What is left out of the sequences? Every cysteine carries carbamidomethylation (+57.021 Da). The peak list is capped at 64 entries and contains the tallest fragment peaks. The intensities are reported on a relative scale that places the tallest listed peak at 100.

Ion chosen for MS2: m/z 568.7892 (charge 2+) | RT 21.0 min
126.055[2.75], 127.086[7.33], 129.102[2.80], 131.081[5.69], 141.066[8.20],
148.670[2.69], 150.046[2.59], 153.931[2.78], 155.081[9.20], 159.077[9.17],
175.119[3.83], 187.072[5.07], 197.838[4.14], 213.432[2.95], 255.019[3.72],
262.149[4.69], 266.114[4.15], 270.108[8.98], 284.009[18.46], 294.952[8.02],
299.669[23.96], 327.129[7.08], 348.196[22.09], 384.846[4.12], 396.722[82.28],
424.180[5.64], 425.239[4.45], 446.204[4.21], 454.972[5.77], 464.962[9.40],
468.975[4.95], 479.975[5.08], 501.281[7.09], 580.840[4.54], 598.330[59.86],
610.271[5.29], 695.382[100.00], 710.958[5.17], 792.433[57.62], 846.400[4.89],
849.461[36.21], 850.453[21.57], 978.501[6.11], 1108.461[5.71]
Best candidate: GTEGPPPPAASR - high, 99%
Modifications: none
Matched intensity: 78%
Cleavages seen: 8 of 11
Neutral mass: 1135.564 Da
Peak annotations:
695.382  y7
396.722  y8^2+
598.330  y6
792.433  y8
849.461  y9
299.669  y6^2+
348.196  y7^2+
155.081  int. GP
159.077  b2
270.108  b3-H2O
141.066  b2-H2O
127.086  int. GP-CO
501.281  y5
327.129  b4-H2O
978.501  y10
131.081  a2
424.180  b5-H2O
187.072  int. EG
262.149  y2
425.239  y9^2+
175.119  y1

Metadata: The sample analysed here came from Homo sapiens. Proteolysis: trypsin. Peptide fragmentation: HCD.